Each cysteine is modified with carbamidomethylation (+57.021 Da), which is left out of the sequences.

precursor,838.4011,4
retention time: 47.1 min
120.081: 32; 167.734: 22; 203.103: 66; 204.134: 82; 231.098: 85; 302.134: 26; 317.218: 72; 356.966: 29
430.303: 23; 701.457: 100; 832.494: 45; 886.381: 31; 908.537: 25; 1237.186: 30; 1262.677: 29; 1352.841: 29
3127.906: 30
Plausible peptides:
1. TEAEGCDCLQGFQLVHSLGGGTGSGMGTLLLGK | 60%
2. something else | 40%
Observed mass: 3349.575 Da
Ion assignments:
- imm(F), 120.08
- a2, 203.10
- y2, 204.13
- b2, 231.10
- b3, 302.13
- y3, 317.22
- y4, 430.30
- y7, 701.46
- y8, 832.49

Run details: Enzyme: trypsin. MS/MS acquired on Q Exactive.